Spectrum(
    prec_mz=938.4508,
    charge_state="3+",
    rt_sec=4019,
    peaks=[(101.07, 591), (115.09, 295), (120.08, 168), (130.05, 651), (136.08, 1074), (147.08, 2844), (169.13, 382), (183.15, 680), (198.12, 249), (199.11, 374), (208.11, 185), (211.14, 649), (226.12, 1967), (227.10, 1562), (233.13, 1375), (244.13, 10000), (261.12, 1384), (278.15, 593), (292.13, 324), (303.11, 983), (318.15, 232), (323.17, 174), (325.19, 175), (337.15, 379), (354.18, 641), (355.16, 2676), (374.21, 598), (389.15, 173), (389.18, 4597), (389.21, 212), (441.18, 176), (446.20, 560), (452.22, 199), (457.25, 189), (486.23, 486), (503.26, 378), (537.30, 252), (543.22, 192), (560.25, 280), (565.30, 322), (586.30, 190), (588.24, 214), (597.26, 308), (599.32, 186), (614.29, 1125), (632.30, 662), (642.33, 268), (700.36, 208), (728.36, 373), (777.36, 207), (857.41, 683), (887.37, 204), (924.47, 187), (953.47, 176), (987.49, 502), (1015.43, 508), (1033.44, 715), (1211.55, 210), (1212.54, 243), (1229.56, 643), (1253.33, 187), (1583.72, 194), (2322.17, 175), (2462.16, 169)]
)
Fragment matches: 147.08 [y(1)], 244.13 [y(2)], 632.30 [y(5)], 857.41 [y(7)], 588.24 [b(5)], 1033.44 [b(9)], 1229.56 [b(11)], 1583.72 [b(14)], 130.05 [y(1)-NH3], 226.12 [y(2)-H2O], 227.10 [y(2)-NH3], 354.18 [y(3)-H2O], 355.16 [y(3)-NH3], 887.37 [b(8)-H2O], 1015.43 [b(9)-H2O], 1211.55 [b(11)-H2O], 1212.54 [b(11)-NH3], 560.25 [a(5)], 183.15 [internal PL-CO], 211.14 [internal PL], 233.13 [internal PY-CO], 261.12 [internal PY], 292.13 [internal YQ], 318.15 [internal YGP], 323.17 [internal PQP], 325.19 [internal QPV], 374.21 [internal PLY], 389.18 [internal PYQ], 446.20 [internal GPYQ], 452.22 [internal PEQP], 486.23 [internal PYQP], 565.30 [internal PEQPL], 599.32 [internal PLYPQ], 614.29 [internal PQPYQ], 728.36 [internal PEQPLY], 101.07 [imm. Q], 120.08 [imm. F], 136.08 [imm. Y]
Hits:
1) FGYGYGPYQPVPEQPLYPQPYQPQ, probability 90%
Modifications: none
Molecular formula: C136H181N29O37
Monoisotopic mass: 2812.3173 Da
Mass error: +4.7 ppm
Matched intensity: 84%
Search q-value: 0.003
Source protein: Statherin (STATH, P02808)
Residues: 33-56
Organism: Homo sapiens

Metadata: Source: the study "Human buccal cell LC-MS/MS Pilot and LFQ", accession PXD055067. The sample comes from Homo sapiens. Conditions of this sample: material: buccal epithelial cells; clinical group: healthy control. The digest was prepared with trypsin. Instrument: Q Exactive HF-X (fragmentation by HCD).